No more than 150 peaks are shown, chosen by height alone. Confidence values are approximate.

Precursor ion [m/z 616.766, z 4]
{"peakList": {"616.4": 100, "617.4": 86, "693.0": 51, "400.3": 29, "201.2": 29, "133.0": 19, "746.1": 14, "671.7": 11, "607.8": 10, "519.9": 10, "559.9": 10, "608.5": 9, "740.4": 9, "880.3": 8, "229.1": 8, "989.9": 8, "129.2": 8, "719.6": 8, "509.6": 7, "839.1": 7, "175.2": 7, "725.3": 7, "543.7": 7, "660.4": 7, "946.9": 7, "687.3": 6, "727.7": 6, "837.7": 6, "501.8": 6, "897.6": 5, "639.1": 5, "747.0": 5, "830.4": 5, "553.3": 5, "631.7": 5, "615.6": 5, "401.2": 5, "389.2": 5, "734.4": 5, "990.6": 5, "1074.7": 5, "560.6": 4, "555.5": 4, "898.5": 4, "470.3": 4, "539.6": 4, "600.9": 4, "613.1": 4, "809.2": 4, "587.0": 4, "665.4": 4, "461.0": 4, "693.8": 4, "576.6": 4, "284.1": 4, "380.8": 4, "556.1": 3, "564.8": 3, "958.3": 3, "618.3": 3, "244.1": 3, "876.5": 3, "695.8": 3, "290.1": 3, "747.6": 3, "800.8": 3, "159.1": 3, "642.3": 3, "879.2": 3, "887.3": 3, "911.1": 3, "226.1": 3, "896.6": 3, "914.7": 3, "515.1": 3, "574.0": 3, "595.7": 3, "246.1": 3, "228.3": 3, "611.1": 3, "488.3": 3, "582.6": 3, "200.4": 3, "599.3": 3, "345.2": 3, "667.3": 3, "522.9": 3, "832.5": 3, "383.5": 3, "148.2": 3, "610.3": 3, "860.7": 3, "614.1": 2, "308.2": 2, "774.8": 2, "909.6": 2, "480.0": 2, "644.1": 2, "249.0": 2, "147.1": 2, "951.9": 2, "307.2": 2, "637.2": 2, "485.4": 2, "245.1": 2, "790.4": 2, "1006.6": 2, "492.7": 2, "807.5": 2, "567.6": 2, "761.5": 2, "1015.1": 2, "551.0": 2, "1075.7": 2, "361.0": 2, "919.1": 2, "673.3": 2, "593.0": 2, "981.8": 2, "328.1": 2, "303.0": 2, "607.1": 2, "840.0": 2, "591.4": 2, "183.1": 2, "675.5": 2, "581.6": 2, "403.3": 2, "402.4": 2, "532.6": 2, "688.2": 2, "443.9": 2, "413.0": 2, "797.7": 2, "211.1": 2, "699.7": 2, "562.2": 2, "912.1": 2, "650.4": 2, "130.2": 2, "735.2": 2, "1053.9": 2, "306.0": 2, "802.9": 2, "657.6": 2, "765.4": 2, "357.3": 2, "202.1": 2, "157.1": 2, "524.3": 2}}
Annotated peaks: [(175.2, "y1 +R"), (400.3, "y3 +PK"), (765.4, "y6 +SYD"), (880.3, "y7 +D"), (1074.7, "y9 +GH"), (727.7, "y12^2 +HNQ"), (837.7, "y14^2 +GY"), (607.8, "y15^3 +M(ox)"), (946.9, "y16^2 +A"), (989.9, "y17^2 +S"), (693.0, "y18^3 +P"), (746.1, "y19^3 +C(cam)"), (229.1, "b2 +DI"), (389.2, "b3 +C(cam)"), (631.7, "b11^2"), (201.2, "a2"), (401.2, "y3 iso1"), (1075.7, "y9 iso1")]
Potential peptides:
1. DIC(cam)PSAM(ox)GYHNQGHDSYDPKR	very strong
Calculated mass: 2463.0332 Da; Intensity explained: 24%; Bonds covered: 13 of 20; Neutral mass: 2463.035 Da; Residues whose order the peaks leave open: D1-I2, G8-Y9, H10-N11, G13-H14, S16-D18, P19-K20

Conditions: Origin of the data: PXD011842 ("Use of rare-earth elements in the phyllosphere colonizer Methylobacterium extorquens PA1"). Species sampled: Methylorubrum extorquens PA1. Experimental condition: strain: PA1; material: bacterial cells. The enzyme used for digestion was trypsin. Instrument: Orbitrap Fusion (fragmentation by HCD). Fragment tolerance: 0.5 m/z.